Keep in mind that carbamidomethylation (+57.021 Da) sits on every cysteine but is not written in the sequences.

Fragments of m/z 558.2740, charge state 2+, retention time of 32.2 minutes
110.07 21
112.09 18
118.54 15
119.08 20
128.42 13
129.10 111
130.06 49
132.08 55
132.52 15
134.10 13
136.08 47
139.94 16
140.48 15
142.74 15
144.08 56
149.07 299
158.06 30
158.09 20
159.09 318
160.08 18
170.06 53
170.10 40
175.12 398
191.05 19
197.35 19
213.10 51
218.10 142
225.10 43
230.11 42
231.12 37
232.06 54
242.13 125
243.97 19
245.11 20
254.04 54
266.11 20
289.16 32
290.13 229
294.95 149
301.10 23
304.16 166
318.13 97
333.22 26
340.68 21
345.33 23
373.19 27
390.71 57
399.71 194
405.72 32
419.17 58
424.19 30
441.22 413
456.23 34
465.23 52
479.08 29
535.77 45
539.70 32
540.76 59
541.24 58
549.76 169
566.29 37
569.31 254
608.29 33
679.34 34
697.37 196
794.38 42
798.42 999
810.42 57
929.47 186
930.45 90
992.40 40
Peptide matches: {"WMTQKHER": "99%"}
Chemical formula: C48H74N16O13S; Error: -0.7 ppm; From protein: Epoxide hydrolase 1 (EPHX1, P07099); Observed mass: 1114.533 Da; Order not shown by the fragments: none
Interpreted peaks: 110.07 -> H immonium | 112.09 -> R-NH3 immonium | 158.09 -> y1-NH3 | 159.09 -> W immonium | 175.12 -> y1 | 230.11 -> TQ internal | 290.13 -> a2 | 304.16 -> y2 | 318.13 -> b2 | 340.68 -> y5-NH3++ | 390.71 -> y6-H2O++ | 399.71 -> y6++ | 419.17 -> b3 | 424.19 -> y3-NH3 | 441.22 -> y3 | 456.23 -> y7-H2O++ | 465.23 -> y7++ | 549.76 -> p-NH3++ | 569.31 -> y4 | 697.37 -> y5 | 794.38 -> b6-H2O | 798.42 -> y6 | 929.47 -> y7

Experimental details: Sample organism: Homo sapiens. The technique used to fragment the peptides was HCD.